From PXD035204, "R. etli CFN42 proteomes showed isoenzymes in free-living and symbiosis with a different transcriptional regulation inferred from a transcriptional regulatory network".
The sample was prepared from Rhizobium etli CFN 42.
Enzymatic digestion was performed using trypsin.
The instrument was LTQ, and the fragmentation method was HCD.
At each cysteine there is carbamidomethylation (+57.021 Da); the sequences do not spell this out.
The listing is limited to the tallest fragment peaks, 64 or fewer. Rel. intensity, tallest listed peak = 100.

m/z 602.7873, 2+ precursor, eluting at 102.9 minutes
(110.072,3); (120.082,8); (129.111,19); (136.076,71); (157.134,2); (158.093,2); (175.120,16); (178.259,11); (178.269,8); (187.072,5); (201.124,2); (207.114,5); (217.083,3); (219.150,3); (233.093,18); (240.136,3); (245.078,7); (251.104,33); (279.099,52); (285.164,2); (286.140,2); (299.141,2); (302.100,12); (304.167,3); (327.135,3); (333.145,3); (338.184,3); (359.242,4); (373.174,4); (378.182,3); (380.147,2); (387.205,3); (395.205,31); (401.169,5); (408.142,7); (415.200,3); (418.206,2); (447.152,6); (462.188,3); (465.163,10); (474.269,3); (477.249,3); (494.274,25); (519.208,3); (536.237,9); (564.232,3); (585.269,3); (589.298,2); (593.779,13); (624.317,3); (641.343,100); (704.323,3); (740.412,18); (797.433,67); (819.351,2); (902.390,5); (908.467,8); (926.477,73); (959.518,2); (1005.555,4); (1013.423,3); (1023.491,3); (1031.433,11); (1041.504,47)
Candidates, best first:
1. YDEGVFVGYR (prob. 0.99)
Formula: C56H77N13O17
Precursor error: +3.3 ppm
Explained intensity: 82%
Cleavages seen: 9 of 9
Protein match: Beta-D-glucoside glucohydrolase (RHE_PD00043, Q8KKX3)
Location: 663-672
Organism: Rhizobium etli
Measured neutral mass: 1203.560 Da
Annotated peaks: 120.08 [immonium F] | 136.08 [immonium Y] | 158.09 [y1-NH3] | 175.12 [y1] | 187.07 [internal-EG] | 217.08 [internal-DE-CO] | 245.08 [internal-DE] | 251.10 [a2] | 279.10 [b2] | 286.14 [internal-EGV] | 302.10 [internal-DEG] | 304.17 [internal-GVF] | 338.18 [y2] | 378.18 [y3-NH3] | 380.15 [a3] | 395.21 [y3] | 401.17 [internal-DEGV] | 408.14 [b3] | 447.15 [b4-H2O] | 465.16 [b4] | 477.25 [y4-NH3] | 494.27 [y4] | 536.24 [a5] | 564.23 [b5] | 593.78 [parent-H2O(2+)] | 624.32 [y5-NH3] | 641.34 [y5] | 740.41 [y6] | 797.43 [y7] | 908.47 [y8-H2O] | 926.48 [y8] | 1023.49 [y9-H2O] | 1041.50 [y9]